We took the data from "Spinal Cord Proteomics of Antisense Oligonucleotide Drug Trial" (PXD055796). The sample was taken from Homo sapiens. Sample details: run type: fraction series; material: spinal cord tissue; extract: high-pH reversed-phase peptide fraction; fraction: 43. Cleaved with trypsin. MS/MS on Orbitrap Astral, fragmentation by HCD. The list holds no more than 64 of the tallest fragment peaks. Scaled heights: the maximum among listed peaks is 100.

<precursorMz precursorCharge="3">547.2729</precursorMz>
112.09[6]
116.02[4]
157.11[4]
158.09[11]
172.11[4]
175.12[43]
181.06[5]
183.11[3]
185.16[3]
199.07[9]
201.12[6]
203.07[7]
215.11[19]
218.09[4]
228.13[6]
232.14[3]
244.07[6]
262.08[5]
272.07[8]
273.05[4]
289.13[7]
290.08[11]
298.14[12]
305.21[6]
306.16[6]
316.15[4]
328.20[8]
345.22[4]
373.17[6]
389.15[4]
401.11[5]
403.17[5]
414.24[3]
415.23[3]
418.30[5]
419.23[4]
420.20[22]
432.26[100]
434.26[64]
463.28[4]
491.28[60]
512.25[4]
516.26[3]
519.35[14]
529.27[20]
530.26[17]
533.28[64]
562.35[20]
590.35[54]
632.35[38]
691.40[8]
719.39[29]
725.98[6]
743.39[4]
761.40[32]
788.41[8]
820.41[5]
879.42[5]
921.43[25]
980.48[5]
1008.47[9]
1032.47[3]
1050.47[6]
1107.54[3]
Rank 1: (+304.21)-EGVEC(+57.02)EVINMR - confident
Modified residues: a TMTpro tag on the N-terminus and carbamidomethylation on C5 | Calculated mass: 1638.8030 Da | Precursor mass error: -3.7 ppm | Bonds covered: 10 of 10 | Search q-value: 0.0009 | Precursor neutral mass: 1638.797 Da
Fragment annotation:
  112.09 R-NH3 immonium
  157.11 y1-H2O
  158.09 y1-NH3
  175.12 y1
  228.13 int IN
  262.08 int EC(+57.02)-CO
  272.07 int EC(+57.02)-H2O
  289.13 y2-NH3
  290.08 int EC(+57.02)
  305.21 cleaved tag
  306.16 y2
  389.15 int VEC(+57.02)
  403.17 y3-NH3
  420.20 y3
  434.26 b1
  463.28 a2
  491.28 b2
  516.26 y4-NH3
  533.28 y4
  562.35 a3
  590.35 b3
  632.35 y5
  691.40 a4
  719.39 b4
  743.39 y6-H2O
  761.40 y6
  820.41 parent²⁺
  879.42 b5
  921.43 y7
  1008.47 b6
  1032.47 y8-H2O
  1050.47 y8
  1107.54 b7